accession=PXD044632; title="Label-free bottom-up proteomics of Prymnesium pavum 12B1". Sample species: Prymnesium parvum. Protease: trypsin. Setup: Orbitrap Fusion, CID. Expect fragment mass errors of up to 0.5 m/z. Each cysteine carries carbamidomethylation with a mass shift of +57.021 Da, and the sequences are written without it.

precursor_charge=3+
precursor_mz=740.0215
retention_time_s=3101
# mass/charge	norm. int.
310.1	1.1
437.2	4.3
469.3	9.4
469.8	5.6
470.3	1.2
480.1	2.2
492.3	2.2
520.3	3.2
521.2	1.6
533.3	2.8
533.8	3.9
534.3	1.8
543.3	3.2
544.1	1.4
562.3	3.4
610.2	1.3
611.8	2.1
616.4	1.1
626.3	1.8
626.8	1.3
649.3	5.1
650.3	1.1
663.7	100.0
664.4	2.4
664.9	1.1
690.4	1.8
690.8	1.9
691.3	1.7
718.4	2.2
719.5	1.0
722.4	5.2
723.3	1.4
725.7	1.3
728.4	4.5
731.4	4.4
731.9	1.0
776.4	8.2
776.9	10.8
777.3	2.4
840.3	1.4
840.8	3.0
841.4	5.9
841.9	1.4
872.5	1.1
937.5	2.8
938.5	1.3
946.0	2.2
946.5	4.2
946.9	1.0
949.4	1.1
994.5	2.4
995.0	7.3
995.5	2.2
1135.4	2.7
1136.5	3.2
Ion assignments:
- 543.3: y5
- 937.5: y9
- 469.3: y9(2+)
- 533.3: y10(2+)
- 776.9: y15(2+)
- 840.8: y16(2+)
- 946.0: y18(2+)
- 994.5: y19(2+)
- 663.7: y19(3+)
- 520.3: b5-H2O
- 649.3: b6-H2O
- 1135.4: b11-H2O
- 1136.5: b11-NH3
- 650.3: b6-H2O isotope
- 938.5: y9 isotope
Sequence: ETPPLEGDQGEKPPEAPAEAR
Assignment confidence: very high
Next best: none
Modifications: none
Matched intensity: 60%
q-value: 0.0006
Neutral mass: 2217.043 Da